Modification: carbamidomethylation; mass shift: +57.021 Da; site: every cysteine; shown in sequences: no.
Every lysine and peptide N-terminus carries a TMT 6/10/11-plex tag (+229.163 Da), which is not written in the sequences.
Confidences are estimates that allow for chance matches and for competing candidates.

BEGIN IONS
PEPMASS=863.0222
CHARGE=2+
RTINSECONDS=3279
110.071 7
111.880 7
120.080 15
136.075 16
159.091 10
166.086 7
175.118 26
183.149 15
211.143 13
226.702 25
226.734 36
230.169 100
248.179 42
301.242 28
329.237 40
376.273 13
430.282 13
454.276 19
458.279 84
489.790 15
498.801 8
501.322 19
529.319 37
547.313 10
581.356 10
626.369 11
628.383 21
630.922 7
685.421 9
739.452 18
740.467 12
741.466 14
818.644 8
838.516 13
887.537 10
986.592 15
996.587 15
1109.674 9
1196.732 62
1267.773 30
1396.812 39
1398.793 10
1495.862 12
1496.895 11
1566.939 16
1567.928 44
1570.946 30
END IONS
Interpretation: VEAPLVSAIQLLSR
Est. probability: 99%
Modifications: only the fixed ones; Molecular formula: C75[13C]4H138N19[15N]O22; Theoretical neutral mass: 1724.0399 Da; Cleavages seen: 9 of 13; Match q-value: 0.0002; Order taken from the database: S7-A8, Q10-S13
Labelled peaks:
- 175.12: y1
- 183.15: internal PL-28
- 211.14: internal PL
- 230.17: whole tag
- 301.24: a1
- 329.24: b1
- 430.28: a2
- 458.28: b2
- 501.32: a3
- 529.32: b3
- 581.36: internal PLVSAI
- 626.37: b4
- 739.45: b5
- 740.47: b5 M+1
- 838.52: b6
- 986.59: y9
- 996.59: b8
- 1109.67: b9
- 1196.73: y11
- 1267.77: y12
- 1396.81: y13

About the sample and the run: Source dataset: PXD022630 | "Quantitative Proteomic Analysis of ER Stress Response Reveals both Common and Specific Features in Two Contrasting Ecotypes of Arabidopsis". The sample originates from Arabidopsis thaliana. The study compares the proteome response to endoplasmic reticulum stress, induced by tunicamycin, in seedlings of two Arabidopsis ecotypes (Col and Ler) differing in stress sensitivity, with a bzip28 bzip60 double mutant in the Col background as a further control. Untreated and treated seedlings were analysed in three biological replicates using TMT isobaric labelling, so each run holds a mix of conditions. Conditions of this sample: material: whole seedlings. The protease here was trypsin. The fragmentation method was HCD, and the measurements were made on Q Exactive.